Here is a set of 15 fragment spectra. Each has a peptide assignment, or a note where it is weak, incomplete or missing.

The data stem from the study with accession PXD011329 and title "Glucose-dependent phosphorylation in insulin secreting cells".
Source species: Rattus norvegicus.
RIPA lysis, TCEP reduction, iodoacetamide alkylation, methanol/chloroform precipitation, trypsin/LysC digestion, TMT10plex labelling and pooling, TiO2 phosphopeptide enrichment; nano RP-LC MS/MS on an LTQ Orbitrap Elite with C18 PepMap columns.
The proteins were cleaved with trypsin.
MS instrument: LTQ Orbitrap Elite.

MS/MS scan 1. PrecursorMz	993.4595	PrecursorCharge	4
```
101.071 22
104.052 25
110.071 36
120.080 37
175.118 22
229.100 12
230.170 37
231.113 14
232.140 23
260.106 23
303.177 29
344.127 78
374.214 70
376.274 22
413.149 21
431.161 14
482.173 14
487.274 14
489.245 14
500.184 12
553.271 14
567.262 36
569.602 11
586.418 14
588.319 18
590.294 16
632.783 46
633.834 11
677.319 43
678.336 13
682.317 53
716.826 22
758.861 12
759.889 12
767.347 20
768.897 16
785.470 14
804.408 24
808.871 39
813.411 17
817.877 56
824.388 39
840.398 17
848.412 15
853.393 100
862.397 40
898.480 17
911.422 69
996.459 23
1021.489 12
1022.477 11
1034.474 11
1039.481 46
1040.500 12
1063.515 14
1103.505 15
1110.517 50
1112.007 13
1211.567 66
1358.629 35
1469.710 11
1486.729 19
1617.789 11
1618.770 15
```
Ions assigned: y(1)+ (175.118); y(2)+ (232.140); y(3)+ (303.177); y(4)+ (374.214); y(5)+ (489.245); y(6)+ (590.294); y(7)+ (677.319); y(8)+ (824.388); y(9)+ (911.422); y(10)+ (1039.481); y(11)+ (1110.517); y(12)+ (1211.567); y(13)+ (1358.629); b(7)+ (996.459); b(8)++ (567.262); b(9)++ (632.783); b(10)++ (682.317); b(14)++ (862.397); b(3)-H3PO4+ (487.274); b(4)-H3PO4+ (588.319); b(7)-H3PO4+ (898.480); b(11)-H2O++ (716.826); b(12)-H2O++ (767.347); b(13)-H2O++ (817.877); b(14)-H3PO4++ (813.411); b(14)-H2O++ (853.393); internal-PM (229.100); internal-MQ (260.106); internal-PMD (344.127); internal-PMDS (431.161); internal-PNVHMV (678.336); Q immonium (101.071); M immonium (104.052); H immonium (110.071); F immonium (120.080); tag ion (230.170)
Assignment: (tmt)-S(ph)TSTPNVHMVSTTAPMDSSLMQFTAQSFSTDAAGR - 0.35; or (tmt)-STS(ph)TPNVHMVSTTAPMDSSLMQFTAQSFSTDAAGR - 0.30; or (tmt)-STST(ph)PNVHMVSTTAPMDSSLMQFTAQSFSTDAAGR - 0.15; or (tmt)-ST(ph)STPNVHMVSTTAPMDSSLMQFTAQSFSTDAAGR - 0.15

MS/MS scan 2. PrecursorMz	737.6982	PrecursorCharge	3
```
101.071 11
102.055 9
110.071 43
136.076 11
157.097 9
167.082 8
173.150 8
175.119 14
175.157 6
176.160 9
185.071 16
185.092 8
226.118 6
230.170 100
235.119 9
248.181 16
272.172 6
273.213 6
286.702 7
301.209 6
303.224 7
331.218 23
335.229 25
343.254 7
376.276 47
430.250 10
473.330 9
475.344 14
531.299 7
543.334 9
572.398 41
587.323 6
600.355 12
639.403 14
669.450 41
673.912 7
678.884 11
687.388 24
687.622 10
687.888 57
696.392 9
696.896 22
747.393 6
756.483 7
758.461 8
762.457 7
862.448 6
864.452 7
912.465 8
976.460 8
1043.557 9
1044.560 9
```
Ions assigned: y(1)+ (376.276); y(2)+ (475.344); y(3)+ (572.398); y(3)++ (286.702); y(4)+ (669.450); y(4)++ (335.229); y(5)+ (756.483); b(1)+ (301.209); b(2)+ (430.250); b(3)+ (543.334); b(4)+ (600.355); b(5)+ (747.393); b(7)+ (976.460); b(7)-CH4SO+ (912.465); a(1)+ (273.213); Q immonium (101.071); E immonium (102.055); tag ion (230.170)
Assignment: (tmt)-AELGM(ox)NDS(ph)PSQSPPVK(tmt) - 0.85; or (tmt)-AELGM(ox)NDSPS(ph)QSPPVK(tmt) - 0.10

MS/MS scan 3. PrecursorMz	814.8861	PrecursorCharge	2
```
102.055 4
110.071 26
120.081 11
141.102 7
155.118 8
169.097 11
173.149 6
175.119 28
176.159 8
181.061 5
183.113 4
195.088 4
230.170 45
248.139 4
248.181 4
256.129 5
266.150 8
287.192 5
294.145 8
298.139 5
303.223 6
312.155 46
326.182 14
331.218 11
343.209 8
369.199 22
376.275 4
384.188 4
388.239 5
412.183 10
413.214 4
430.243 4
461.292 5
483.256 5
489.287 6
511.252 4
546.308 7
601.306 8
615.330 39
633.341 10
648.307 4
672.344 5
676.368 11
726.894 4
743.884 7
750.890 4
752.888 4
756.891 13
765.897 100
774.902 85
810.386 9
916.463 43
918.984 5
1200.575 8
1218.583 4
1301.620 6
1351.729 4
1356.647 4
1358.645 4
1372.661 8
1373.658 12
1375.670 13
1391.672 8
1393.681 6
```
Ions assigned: y(1)+ (175.119); y(3)+ (343.209); y(4)+ (430.243); y(6)+ (601.306); y(7)+ (672.344); y(9)+ (916.463); b(1)+ (331.218); b(2)+ (388.239); b(3)+ (489.287); b(4)+ (546.308); y(3)-NH3+ (326.182); y(4)-NH3+ (413.214); y(13)-H3PO4+ (1200.575); b(5)-H3PO4+ (615.330); a(1)+ (303.223); a(3)+ (461.292); p-H3PO4++ (765.897); internal-SPA (256.129); F immonium (120.081); tag ion (230.170)
Assignment: (tmt)-TGTGS(ph)PFAGNSPAR - 0.99

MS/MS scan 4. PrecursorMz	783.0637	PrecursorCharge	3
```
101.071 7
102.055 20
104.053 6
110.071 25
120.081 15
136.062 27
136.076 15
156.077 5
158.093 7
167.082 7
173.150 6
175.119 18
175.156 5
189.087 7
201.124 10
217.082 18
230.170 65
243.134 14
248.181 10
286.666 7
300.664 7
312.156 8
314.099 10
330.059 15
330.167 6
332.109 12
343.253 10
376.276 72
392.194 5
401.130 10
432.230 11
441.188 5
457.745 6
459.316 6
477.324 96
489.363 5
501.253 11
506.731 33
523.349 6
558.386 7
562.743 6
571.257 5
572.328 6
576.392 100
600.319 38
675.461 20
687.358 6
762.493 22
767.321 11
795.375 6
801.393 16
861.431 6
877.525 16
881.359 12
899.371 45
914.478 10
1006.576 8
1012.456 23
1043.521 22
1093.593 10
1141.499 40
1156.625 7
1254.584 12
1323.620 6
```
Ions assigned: y(1)+ (376.276); y(2)+ (477.324); y(3)+ (576.392); y(4)+ (675.461); y(5)+ (762.493); y(6)+ (877.525); y(8)+ (1093.593); b(2)+ (432.230); b(6)+ (899.371); b(7)+ (1012.456); b(8)+ (1141.499); b(9)+ (1254.584); y(2)-H2O+ (459.316); y(3)-H2O+ (558.386); b(3)-H3PO4+ (501.253); b(4)-H3PO4+ (600.319); b(5)-H3PO4+ (687.358); b(5)-H2O+ (767.321); b(6)-H3PO4+ (801.393); b(6)-H2O+ (881.359); b(7)-H3PO4+ (914.478); b(8)-H3PO4+ (1043.521); internal-SE-CO (189.087); internal-LS (201.124); internal-SE (217.082); internal-LE (243.134); internal-ELS-H2O (312.156); internal-SED-H2O (314.099); internal-ELS (330.167); internal-SED (332.109); E immonium (102.055); tag ion (230.170)
Assignment: (tmt)-SDS(ph)VSNLELSEDSVVTK(tmt) - 0.98

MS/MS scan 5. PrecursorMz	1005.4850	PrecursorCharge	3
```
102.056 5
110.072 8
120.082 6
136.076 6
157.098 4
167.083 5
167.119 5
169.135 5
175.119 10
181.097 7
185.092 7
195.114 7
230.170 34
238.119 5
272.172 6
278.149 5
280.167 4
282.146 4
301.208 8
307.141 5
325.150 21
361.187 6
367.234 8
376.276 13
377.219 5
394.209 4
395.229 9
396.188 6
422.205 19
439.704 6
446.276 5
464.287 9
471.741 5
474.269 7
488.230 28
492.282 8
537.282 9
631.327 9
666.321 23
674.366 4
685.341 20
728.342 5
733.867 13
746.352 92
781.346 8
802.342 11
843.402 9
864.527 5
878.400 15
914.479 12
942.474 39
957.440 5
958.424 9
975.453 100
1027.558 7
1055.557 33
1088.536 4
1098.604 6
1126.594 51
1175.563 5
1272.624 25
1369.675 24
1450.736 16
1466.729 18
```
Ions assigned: y(1)+ (175.119); y(5)+ (537.282); y(6)+ (666.321); y(7)+ (781.346); y(8)+ (878.400); y(8)++ (439.704); y(9)+ (975.453); y(9)++ (488.230); y(10)+ (1088.536); y(11)+ (1175.563); y(12)+ (1272.624); y(13)+ (1369.675); y(13)++ (685.341); y(14)+ (1466.729); y(14)++ (733.867); b(1)+ (301.208); b(5)+ (631.327); b(6)+ (746.352); b(7)+ (843.402); b(8)+ (942.474); b(9)+ (1055.557); b(10)+ (1126.594); y(6)-NH3++ (325.150); y(9)-H2O+ (957.440); y(9)-NH3+ (958.424); b(6)-H2O+ (728.342); b(14)-H3PO4+ (1450.736); a(8)+ (914.479); a(9)+ (1027.558); a(10)+ (1098.604); internal-PS-CO (157.098); internal-PS-H2O (167.083); internal-PP-CO (167.119); internal-PS (185.092); internal-PP (195.114); internal-PPS (282.146); internal-PPSI (395.229); internal-PPPSI (492.282); E immonium (102.056); F immonium (120.082); tag ion (230.170)
Assignment: (tmt)-AGSGEDPVLAPSGT(ph)PPPSIPPDETFGGR - 0.70; or (tmt)-AGSGEDPVLAPS(ph)GTPPPSIPPDETFGGR - 0.30

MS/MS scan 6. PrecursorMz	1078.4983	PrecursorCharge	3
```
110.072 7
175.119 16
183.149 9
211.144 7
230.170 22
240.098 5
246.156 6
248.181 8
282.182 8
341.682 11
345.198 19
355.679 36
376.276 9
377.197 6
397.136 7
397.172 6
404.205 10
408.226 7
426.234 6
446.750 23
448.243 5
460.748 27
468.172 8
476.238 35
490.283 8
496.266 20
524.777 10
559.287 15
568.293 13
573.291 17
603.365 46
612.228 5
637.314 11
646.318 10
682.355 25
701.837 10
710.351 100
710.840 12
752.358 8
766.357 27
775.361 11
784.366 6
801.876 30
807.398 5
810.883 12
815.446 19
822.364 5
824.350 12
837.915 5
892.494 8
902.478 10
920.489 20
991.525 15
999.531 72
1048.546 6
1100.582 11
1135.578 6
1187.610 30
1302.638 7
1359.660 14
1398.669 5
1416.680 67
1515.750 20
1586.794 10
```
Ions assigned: y(1)+ (175.119); y(2)+ (246.156); y(3)+ (377.197); y(4)+ (490.283); y(5)+ (603.365); y(7)+ (815.446); y(7)++ (408.226); y(8)+ (902.478); y(9)+ (999.531); y(10)+ (1100.582); y(11)+ (1187.610); y(12)+ (1302.638); y(13)+ (1359.660); y(14)+ (1416.680); y(15)+ (1515.750); y(16)+ (1586.794); b(1)+ (345.198); b(2)+ (476.238); b(3)+ (573.291); b(4)+ (710.351); b(4)++ (355.679); b(5)+ (807.398); b(5)++ (404.205); b(6)+ (920.489); b(6)++ (460.748); b(7)+ (991.525); b(7)++ (496.266); b(8)+ (1048.546); b(8)++ (524.777); b(9)+ (1135.578); b(9)++ (568.293); b(13)++ (824.350); y(14)-H2O+ (1398.669); b(9)-H2O++ (559.287); b(11)-H3PO4++ (646.318); b(12)-H3PO4++ (710.840); b(13)-H3PO4++ (775.361); b(14)-H3PO4++ (810.883); a(2)+ (448.243); a(4)+ (682.355); a(6)+ (892.494); internal-PL-CO (183.149); internal-PL (211.144); internal-PLA (282.182); internal-PSPD (397.172); internal-PLAGS (426.234); H immonium (110.072); tag ion (230.170)
Assignment: (tmt)-DMPHPLAGSSS(ph)EEAVGGDSTPSPDLLMAR - 0.50; or (tmt)-DMPHPLAGSS(ph)SEEAVGGDSTPSPDLLMAR - 0.45

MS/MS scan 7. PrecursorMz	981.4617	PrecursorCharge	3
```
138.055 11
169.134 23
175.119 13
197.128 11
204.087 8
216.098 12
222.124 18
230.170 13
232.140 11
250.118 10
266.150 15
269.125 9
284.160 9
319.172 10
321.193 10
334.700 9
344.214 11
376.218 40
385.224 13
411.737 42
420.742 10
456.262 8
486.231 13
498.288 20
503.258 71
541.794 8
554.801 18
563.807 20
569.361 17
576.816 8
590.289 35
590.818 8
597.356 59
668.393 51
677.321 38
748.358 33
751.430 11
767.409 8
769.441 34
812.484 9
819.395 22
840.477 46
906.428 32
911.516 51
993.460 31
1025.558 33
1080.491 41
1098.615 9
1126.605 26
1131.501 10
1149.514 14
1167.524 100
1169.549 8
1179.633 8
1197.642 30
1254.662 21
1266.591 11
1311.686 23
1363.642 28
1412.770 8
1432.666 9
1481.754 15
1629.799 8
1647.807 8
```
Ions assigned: y(1)+ (175.119); y(2)+ (232.140); y(3)+ (319.172); y(5)+ (503.258); y(6)+ (590.289); y(7)+ (677.321); y(8)+ (748.358); y(9)+ (819.395); y(10)+ (906.428); y(11)+ (993.460); y(12)+ (1080.491); y(13)+ (1167.524); y(14)+ (1266.591); y(15)+ (1363.642); b(2)+ (344.214); b(4)+ (498.288); b(5)+ (597.356); b(6)+ (668.393); b(7)+ (769.441); b(8)+ (840.477); b(9)+ (911.516); b(10)+ (1025.558); b(11)+ (1126.605); b(12)+ (1197.642); b(13)+ (1254.662); b(14)+ (1311.686); y(5)-NH3+ (486.231); y(13)-H2O+ (1149.514); y(16)-H3PO4+ (1432.666); b(7)-H2O+ (751.430); b(12)-H2O+ (1179.633); b(16)-H3PO4+ (1481.754); a(5)+ (569.361); a(8)+ (812.484); a(11)+ (1098.615); internal-PV-CO (169.134); internal-PV (197.128); internal-NT (216.098); internal-PVS-H2O (266.150); internal-PVS (284.160); tag ion (230.170)
Assignment: (tmt)-GGPGVATAANTAGGTS(ph)PVSSSSAASSPSSGR - 0.95

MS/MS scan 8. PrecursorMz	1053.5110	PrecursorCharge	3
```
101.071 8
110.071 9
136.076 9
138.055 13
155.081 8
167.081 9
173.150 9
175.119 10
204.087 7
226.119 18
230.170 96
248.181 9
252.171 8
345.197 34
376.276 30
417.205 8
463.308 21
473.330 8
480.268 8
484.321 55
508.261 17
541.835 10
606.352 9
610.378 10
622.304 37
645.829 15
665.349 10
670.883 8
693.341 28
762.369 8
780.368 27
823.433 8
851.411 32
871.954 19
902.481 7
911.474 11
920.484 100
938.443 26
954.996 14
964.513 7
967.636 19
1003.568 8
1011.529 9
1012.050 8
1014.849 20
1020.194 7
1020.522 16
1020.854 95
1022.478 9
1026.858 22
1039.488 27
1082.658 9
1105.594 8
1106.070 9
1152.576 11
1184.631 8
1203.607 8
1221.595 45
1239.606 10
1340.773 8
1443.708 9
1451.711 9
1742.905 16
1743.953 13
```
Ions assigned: y(1)+ (376.276); y(2)+ (463.308); y(3)+ (610.378); y(4)+ (967.636); y(4)++ (484.321); y(5)+ (1082.658); y(5)++ (541.835); y(6)++ (606.352); y(7)++ (670.883); y(10)++ (823.433); y(11)+ (1742.905); y(11)++ (871.954); y(12)++ (920.484); b(1)+ (345.197); b(2)+ (508.261); b(3)+ (622.304); b(4)+ (693.341); b(5)+ (780.368); b(6)+ (851.411); b(7)+ (938.443); b(8)+ (1039.488); b(9)+ (1152.576); y(12)-H2O++ (911.474); y(13)-H3PO4++ (954.996); y(14)-H3PO4++ (1011.529); b(5)-H2O+ (762.369); b(10)-H3PO4+ (1221.595); a(2)+ (480.268); a(4)+ (665.349); p-H3PO4+++ (1020.854); Y immonium (136.076); tag ion (230.170)
Assignment: (tmt)-DYNASASTIS(ph)PPSSMEEDK(tmt)FSK(tmt) - 0.99

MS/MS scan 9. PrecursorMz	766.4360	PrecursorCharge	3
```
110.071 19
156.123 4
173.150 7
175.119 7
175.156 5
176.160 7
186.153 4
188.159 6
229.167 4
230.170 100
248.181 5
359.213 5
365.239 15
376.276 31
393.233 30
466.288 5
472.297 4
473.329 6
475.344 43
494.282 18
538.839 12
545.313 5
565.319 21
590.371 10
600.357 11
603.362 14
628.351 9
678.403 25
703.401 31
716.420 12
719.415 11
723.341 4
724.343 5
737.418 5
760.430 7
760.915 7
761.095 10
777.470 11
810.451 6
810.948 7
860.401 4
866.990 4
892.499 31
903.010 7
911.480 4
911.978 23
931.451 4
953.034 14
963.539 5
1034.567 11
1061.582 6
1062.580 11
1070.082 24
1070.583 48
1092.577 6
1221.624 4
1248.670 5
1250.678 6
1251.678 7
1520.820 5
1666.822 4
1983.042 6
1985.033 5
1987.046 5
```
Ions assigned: y(1)+ (376.276); y(2)+ (475.344); y(3)+ (590.371); y(4)+ (719.415); y(5)++ (538.839); y(6)++ (603.362); y(8)++ (703.401); y(9)+ (1520.820); y(9)++ (760.915); y(10)++ (810.451); y(11)++ (866.990); y(13)++ (953.034); b(1)+ (393.233); b(2)+ (494.282); b(3)+ (565.319); b(4)+ (678.403); b(5)+ (777.470); b(6)+ (892.499); b(7)+ (963.539); b(8)+ (1092.577); b(9)+ (1221.624); b(12)++ (911.978); a(1)+ (365.239); a(2)+ (466.288); p-H2O+++ (760.430); tag ion (230.170); y(10)++ isotope (810.948)
Assignment: (tmt)-YTALVDAEEK(tmt)EDVK(tmt) - 0.99

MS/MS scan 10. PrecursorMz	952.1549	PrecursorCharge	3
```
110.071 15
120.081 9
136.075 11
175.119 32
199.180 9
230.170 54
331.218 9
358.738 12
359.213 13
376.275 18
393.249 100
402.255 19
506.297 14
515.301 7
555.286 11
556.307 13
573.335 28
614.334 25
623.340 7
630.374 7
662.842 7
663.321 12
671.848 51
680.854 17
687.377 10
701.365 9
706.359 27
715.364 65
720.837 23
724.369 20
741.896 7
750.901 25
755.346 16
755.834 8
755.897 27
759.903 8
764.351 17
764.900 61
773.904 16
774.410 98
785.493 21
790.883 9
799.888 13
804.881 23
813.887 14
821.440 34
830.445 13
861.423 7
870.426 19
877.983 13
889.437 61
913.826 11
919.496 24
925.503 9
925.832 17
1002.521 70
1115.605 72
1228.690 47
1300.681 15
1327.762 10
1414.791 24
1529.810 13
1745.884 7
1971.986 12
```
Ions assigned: y(1)+ (175.119); y(5)+ (573.335); y(6)+ (687.377); y(7)+ (774.410); y(8)+ (889.437); y(9)+ (1002.521); y(10)+ (1115.605); y(11)+ (1228.690); y(12)+ (1327.762); y(13)+ (1414.791); y(14)+ (1529.810); y(16)+ (1745.884); y(18)+ (1971.986); b(1)+ (359.213); b(2)++ (358.738); b(5)++ (555.286); b(7)++ (663.321); b(8)++ (720.837); b(9)++ (764.351); b(10)++ (813.887); b(11)++ (870.426); y(5)-NH3+ (556.307); b(3)-H3PO4+ (785.493); b(3)-H3PO4++ (393.249); b(5)-H3PO4++ (506.297); b(7)-H3PO4++ (614.334); b(8)-H3PO4++ (671.848); b(9)-H3PO4++ (715.364); b(9)-H2O++ (755.346); b(9)-NH3++ (755.834); b(10)-H3PO4++ (764.900); b(10)-H2O++ (804.881); b(11)-H3PO4++ (821.440); b(11)-H2O++ (861.423); b(12)-H3PO4++ (877.983); a(1)+ (331.218); p-H3PO4+++ (919.496); tag ion (230.170)
Assignment: (tmt)-EK(tmt)S(ph)PETDDSVILIDSNPTSIR - 0.99

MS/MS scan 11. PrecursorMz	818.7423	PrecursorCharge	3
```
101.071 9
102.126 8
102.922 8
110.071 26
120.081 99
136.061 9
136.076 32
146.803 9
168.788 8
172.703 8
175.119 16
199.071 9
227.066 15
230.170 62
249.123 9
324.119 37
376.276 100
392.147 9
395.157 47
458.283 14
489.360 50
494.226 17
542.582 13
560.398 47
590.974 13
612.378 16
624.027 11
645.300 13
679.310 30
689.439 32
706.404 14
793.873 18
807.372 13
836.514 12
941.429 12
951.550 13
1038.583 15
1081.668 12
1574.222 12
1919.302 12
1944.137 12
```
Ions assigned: y(1)+ (376.276); y(2)+ (489.360); y(3)+ (560.398); y(4)+ (689.439); y(5)+ (836.514); y(6)+ (951.550); y(7)+ (1038.583); b(2)-H3PO4+ (227.066); b(3)-H3PO4+ (324.119); b(4)-H3PO4+ (395.157); b(5)-H3PO4+ (494.226); b(7)-H3PO4+ (679.310); b(8)-H3PO4+ (807.372); internal-DFE (392.147); Q immonium (101.071); F immonium (120.081); tag ion (230.170)
Assignment: (ac)-S(ph)DPAVNAQLDGIISDFEALK(tmt) - 0.99

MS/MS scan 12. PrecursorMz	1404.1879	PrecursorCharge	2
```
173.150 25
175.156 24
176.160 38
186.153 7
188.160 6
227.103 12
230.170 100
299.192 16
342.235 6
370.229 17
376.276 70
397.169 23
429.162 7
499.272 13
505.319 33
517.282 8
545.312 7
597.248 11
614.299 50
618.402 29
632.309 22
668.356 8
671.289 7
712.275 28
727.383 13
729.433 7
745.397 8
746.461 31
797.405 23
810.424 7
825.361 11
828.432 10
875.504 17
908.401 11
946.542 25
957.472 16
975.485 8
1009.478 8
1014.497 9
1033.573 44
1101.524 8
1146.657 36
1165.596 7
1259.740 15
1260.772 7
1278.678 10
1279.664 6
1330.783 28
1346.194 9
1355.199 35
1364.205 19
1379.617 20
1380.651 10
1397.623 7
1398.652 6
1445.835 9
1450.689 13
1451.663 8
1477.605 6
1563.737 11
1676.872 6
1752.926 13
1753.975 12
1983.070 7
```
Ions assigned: y(1)+ (376.276); y(2)+ (505.319); y(3)+ (618.402); y(4)+ (746.461); y(5)+ (875.504); y(6)+ (946.542); y(7)+ (1033.573); y(8)+ (1146.657); y(9)+ (1259.740); y(10)+ (1330.783); y(14)+ (1752.926); b(1)+ (397.169); b(3)+ (597.248); b(4)+ (712.275); b(5)+ (825.361); b(11)+ (1477.605); y(4)-NH3+ (729.433); b(2)-H3PO4+ (370.229); b(3)-H3PO4+ (499.272); b(4)-H3PO4+ (614.299); b(5)-H3PO4+ (727.383); b(6)-H3PO4+ (828.432); b(6)-H2O+ (908.401); b(7)-H3PO4+ (957.472); b(8)-H3PO4+ (1014.497); b(9)-H3PO4+ (1101.524); b(11)-H3PO4+ (1379.617); b(13)-H3PO4+ (1563.737); p-H3PO4++ (1355.199); tag ion (230.170)
Assignment: (tmt)-S(ph)AEDLTEGSYDAILSAEQLEK(tmt) - 0.99

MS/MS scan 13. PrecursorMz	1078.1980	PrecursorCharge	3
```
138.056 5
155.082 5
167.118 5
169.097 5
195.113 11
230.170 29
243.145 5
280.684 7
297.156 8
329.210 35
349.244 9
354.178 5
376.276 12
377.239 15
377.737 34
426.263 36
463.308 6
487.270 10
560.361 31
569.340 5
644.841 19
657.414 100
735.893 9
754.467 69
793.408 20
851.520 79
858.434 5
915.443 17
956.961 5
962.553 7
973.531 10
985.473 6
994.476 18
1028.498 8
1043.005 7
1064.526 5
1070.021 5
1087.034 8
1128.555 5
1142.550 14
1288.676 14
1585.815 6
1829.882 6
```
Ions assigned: y(1)+ (376.276); y(2)+ (463.308); y(3)+ (560.361); y(3)++ (280.684); y(4)+ (657.414); y(4)++ (329.210); y(5)+ (754.467); y(5)++ (377.737); y(6)+ (851.520); y(6)++ (426.263); b(1)+ (377.239); b(6)+ (973.531); b(6)++ (487.270); b(9)+ (1288.676); b(9)++ (644.841); y(7)-NH3+ (962.553); b(11)-H3PO4++ (735.893); b(12)-H3PO4+ (1585.815); b(12)-H3PO4++ (793.408); b(14)-H3PO4+ (1829.882); b(14)-H3PO4++ (915.443); b(16)-H3PO4++ (994.476); b(17)-H3PO4++ (1043.005); b(19)-H3PO4++ (1142.550); a(1)+ (349.244); internal-GP (155.082); internal-PP-CO (167.118); internal-PA (169.097); internal-PP (195.113); internal-PAQ (297.156); internal-GPAQ (354.178); tag ion (230.170)
Assignment: (tmt)-FPVREDLSDVT(ph)DEDTGPAQPPPPSK(tmt) - 0.99

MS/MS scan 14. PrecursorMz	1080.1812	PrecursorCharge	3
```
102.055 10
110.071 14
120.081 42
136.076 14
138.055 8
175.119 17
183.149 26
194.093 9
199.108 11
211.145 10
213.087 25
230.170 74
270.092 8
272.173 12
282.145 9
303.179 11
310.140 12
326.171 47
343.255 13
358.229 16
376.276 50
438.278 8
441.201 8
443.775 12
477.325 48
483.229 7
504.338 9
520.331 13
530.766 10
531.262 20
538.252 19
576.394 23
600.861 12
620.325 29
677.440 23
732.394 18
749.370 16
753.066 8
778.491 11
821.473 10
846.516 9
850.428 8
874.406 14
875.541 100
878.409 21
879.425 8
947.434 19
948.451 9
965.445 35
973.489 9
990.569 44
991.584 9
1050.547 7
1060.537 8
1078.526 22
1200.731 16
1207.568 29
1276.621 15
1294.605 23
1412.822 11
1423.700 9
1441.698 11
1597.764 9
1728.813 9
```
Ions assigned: y(1)+ (376.276); y(2)+ (477.325); y(3)+ (576.394); y(4)+ (677.440); y(5)+ (778.491); y(6)+ (875.541); y(6)++ (438.278); y(7)+ (990.569); y(9)++ (600.861); b(1)+ (358.229); b(3)+ (620.325); b(4)+ (749.370); b(5)+ (878.409); b(6)+ (965.445); b(7)+ (1078.526); b(8)+ (1207.568); b(9)+ (1294.605); b(6)-H2O+ (947.434); internal-PI-CO (183.149); internal-PT (199.108); internal-PI (211.145); internal-PD (213.087); internal-PDP (310.140); internal-DPI (326.171); internal-DPID (441.201); internal-PDPID (538.252); E immonium (102.055); F immonium (120.081); tag ion (230.170)
Assignment: (tmt)-QFDEESLESFS(ph)SMPDPIDPTTVTK(tmt) - 0.50; or (tmt)-QFDEESLESFSS(ph)MPDPIDPTTVTK(tmt) - 0.45

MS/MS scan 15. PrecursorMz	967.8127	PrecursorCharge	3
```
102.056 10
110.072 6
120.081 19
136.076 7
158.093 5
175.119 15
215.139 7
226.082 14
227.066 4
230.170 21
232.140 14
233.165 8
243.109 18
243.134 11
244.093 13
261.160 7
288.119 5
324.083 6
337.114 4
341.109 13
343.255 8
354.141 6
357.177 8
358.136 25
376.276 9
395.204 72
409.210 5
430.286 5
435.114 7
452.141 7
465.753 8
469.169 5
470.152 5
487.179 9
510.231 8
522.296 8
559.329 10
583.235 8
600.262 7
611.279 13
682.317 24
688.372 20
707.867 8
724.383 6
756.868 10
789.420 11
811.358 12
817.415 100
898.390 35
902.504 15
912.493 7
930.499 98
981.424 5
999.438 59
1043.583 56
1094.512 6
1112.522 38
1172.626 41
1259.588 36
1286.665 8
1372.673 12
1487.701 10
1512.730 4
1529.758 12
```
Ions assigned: y(1)+ (175.119); y(2)+ (232.140); y(3)+ (395.204); y(4)+ (510.231); y(5)+ (611.279); y(6)+ (682.317); y(7)+ (811.358); y(8)+ (898.390); y(9)+ (999.438); y(10)+ (1112.522); y(11)+ (1259.588); y(12)+ (1372.673); y(13)+ (1487.701); b(1)+ (343.255); b(2)+ (430.286); b(3)+ (559.329); b(4)+ (688.372); b(5)+ (817.415); b(6)+ (930.499); b(7)+ (1043.583); b(8)+ (1172.626); b(9)+ (1286.665); b(11)+ (1529.758); y(1)-NH3+ (158.093); y(9)-H2O+ (981.424); y(10)-H2O+ (1094.512); b(6)-H2O+ (912.493); b(11)-NH3+ (1512.730); a(5)+ (789.420); a(6)+ (902.504); internal-LT (215.139); internal-EN-H2O (226.082); internal-LF-CO (233.165); internal-NQ (243.109); internal-EI (243.134); internal-EN (244.093); internal-LF (261.160); internal-SEA (288.119); internal-LEN (357.177); internal-NQD (358.136); internal-ENQD (487.179); E immonium (102.056); F immonium (120.081); Y immonium (136.076); tag ion (230.170)
Assignment: (tmt)-LSEEEILENQDLFLTSEATDYGR - 0.99